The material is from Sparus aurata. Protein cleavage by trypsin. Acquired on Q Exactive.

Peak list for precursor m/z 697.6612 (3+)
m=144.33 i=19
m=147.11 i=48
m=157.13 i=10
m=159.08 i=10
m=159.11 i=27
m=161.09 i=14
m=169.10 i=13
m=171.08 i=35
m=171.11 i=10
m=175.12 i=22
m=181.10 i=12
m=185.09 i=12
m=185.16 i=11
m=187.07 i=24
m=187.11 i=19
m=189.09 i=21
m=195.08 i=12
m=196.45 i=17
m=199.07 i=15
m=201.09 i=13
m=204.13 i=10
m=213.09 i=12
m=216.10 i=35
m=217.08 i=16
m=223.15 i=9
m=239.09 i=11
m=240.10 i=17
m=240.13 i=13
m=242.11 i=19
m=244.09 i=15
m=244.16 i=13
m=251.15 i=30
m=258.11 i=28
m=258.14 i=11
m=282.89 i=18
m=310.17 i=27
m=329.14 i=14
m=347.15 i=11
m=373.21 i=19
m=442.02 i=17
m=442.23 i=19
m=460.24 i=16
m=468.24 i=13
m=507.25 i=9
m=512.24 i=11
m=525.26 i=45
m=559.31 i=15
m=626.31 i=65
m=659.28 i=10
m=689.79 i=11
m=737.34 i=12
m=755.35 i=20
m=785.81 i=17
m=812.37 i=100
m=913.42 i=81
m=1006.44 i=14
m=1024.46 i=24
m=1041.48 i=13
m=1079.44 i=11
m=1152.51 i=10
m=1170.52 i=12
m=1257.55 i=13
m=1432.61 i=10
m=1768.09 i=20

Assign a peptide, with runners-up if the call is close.
#1 VSTSALTSSSEQTGETGGTYK (99%)

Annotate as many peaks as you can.
y8 (812.37), y9 (913.42), y6 (626.31), y1 (147.11), y5 (525.26), int. TGG (216.10), int. ST-H2O (171.08), int. EQ (258.11), a2 (159.11), y2 (310.17), int. GE (187.07), y10-NH3 (1024.46), int. ST (189.09), y7 (755.35), b2 (187.11), int. TSAL (373.21), int. EQ-H2O (240.10), int. SE (217.08), int. SE-H2O (199.07), b6 (559.31), int. ST-CO (161.09), y4 (468.24), y12 (1257.55), y10 (1041.48), b2-H2O (169.10), y7-H2O (737.34), y11 (1170.52), int. STSA (347.15), y10-H2O^2 (512.24), y11-H2O (1152.51), int. SA (159.08), y5-H2O (507.25)